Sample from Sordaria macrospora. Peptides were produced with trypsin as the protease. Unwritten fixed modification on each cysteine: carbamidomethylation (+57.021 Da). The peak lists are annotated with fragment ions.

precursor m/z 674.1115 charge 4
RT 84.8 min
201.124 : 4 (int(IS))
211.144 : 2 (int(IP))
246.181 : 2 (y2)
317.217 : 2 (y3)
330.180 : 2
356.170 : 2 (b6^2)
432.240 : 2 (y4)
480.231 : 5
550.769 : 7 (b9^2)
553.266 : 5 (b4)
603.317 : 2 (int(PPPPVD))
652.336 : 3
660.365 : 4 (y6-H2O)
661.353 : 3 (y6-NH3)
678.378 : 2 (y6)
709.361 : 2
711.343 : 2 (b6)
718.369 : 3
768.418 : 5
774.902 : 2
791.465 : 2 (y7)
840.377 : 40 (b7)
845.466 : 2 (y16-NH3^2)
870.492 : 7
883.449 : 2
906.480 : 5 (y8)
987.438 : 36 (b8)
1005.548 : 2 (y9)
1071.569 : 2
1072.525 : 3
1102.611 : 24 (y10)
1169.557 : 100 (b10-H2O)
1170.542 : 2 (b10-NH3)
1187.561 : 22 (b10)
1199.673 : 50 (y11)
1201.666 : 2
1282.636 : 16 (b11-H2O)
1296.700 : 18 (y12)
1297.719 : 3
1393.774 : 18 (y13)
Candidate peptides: {"RMQHSAEFISIPPPPVDLFVDAVK": 0.99}
Error: +4.5 ppm
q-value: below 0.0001
Protein match: Branched-chain amino acid aminotransferase (SMACR_01473, A0A8S8ZVB6)
Location: 91-114
Organism: Sordaria macrospora
Precursor neutral mass: 2692.417 Da
Residues the ladder does not order: R1-H4, S5-A6, F19-V20, V23-K24